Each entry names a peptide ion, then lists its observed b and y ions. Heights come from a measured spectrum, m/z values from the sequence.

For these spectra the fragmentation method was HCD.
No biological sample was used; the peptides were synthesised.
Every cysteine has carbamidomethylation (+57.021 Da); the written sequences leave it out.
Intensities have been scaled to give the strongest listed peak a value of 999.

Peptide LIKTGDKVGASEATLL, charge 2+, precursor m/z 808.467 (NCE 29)
132.102 53 y1
227.175 409 b2
245.186 515 y2
346.234 101 y3
355.270 101 b3
417.271 42 y4
456.318 251 b4
513.340 46 b5
535.814 21 b11^2
600.335 187 b12^2
628.366 138 b6
633.345 44 y6
635.854 418 b13^2
686.378 999 b14^2
695.383 363 y14^2
742.920 509 b15^2
751.925 96 y15^2
756.461 131 b7
761.404 23 y8
855.530 213 b8
860.472 27 y9
912.551 90 b9
983.588 171 b10
988.567 74 y10
1070.620 89 b11
1103.594 43 y11
1160.616 134 y12
1199.663 138 b12
1261.663 310 y13
1270.700 256 b13
1371.748 281 b14
1389.758 187 y14
1484.832 28 b15

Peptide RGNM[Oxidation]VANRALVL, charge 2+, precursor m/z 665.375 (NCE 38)
132.102 304 y1
214.130 205 b2
231.170 803 y2
328.173 309 b3
380.182 122 b7^2
458.233 763 b8^2
475.208 308 b4
493.751 184 b9^2
550.293 247 b10^2
571.393 239 y5
574.277 467 b5
599.827 370 b11^2
645.314 706 b6
685.436 308 y6
756.473 938 y7
759.357 297 b7
855.541 999 y8
1116.619 100 y10

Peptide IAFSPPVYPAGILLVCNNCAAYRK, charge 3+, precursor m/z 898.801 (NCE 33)
147.113 59 y1
185.128 448 b2
332.197 217 b3
419.229 136 b4
466.277 63 y3
516.282 56 b5
537.314 68 y4
578.753 97 y9^2
608.352 73 y5
684.829 61 y11^2
741.371 72 y12^2
768.382 110 y6
826.424 61 y14^2
882.425 111 y7
910.469 577 y16^2
992.001 235 y17^2
996.468 122 y8
1041.535 73 y18^2
1090.061 369 y19^2
1138.588 999 y20^2
1156.499 337 y9
1182.104 68 y21^2
1255.567 181 y10
1368.651 177 y11
1481.735 178 y12
1651.841 55 y14
1819.931 210 y16

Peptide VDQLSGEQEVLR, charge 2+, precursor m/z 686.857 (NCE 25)
175.119 140 y1
215.103 146 b2
288.203 167 y2
343.161 953 b3
387.271 87 y3
415.722 4 y7^2
456.245 257 b4
459.238 40 y8^2
515.780 25 y9^2
516.314 94 y4
543.277 103 b5
579.809 213 y10^2
600.299 17 b6
637.323 58 y11^2
644.373 162 y5
729.341 27 b7
773.415 87 y6
830.437 522 y7
857.400 12 b8
917.469 999 y8
986.443 17 b9
1030.553 301 y9
1085.511 19 b10
1158.611 38 y10
1198.595 11 b11
1273.638 26 y11

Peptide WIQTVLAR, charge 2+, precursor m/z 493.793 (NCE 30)
175.119 50 y1
229.658 4 y4^2
246.156 49 y2
300.171 114 b2
344.211 10 y6^2
359.240 95 y3
400.753 4 y7^2
428.229 27 b3
458.309 84 y4
559.356 328 y5
687.415 999 y6
800.499 219 y7